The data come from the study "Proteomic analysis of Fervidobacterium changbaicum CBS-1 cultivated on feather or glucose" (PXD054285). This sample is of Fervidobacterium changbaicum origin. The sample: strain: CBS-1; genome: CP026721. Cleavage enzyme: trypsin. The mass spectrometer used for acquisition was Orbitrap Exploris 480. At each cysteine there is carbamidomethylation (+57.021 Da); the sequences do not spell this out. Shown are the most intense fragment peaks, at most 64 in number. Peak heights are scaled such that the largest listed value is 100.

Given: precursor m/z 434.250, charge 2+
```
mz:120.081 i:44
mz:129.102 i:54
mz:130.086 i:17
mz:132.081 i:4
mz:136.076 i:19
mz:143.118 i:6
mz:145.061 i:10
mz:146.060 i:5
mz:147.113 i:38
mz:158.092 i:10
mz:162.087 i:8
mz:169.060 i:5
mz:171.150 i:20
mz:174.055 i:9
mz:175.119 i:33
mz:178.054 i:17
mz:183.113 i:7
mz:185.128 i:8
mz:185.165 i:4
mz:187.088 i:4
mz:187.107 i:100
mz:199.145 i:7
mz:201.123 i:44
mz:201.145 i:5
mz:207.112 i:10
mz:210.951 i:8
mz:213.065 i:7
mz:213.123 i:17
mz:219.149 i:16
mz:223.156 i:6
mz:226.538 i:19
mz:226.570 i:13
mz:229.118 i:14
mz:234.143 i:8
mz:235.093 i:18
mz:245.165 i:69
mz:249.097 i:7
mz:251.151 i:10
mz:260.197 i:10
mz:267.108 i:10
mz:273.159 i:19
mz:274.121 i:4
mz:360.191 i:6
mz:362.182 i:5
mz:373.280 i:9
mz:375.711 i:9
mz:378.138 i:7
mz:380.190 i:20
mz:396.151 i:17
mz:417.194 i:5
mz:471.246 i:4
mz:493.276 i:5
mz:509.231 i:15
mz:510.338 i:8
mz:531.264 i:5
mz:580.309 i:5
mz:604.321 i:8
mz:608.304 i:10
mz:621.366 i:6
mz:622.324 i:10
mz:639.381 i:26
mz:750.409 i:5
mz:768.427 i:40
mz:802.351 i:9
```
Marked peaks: 147.11 y1 +K, 260.20 y2 +L, 373.28 y3 +I, 510.34 y4 +H, 639.38 y5 +E, 768.43 y6 +E, 229.12 b2 +VE, 608.30 b5 +EHI, 129.10 y1-H2O, 130.09 y1-NH3, 621.37 y5-H2O, 750.41 y6-H2O, 375.71 y6-H2O++, 201.12 a2, 580.31 a5, 362.18 int(EHI-H2O), 378.14 int(EEH-H2O), 380.19 int(EHI), 396.15 int(EEH), 493.28 int(EHIL), 509.23 int(EEHI)
Interpretation: VEEHILK [50%]; VEEHLLK [50%]
The I/L forms fit the peaks equally well.
Neutral mass: 866.485 Da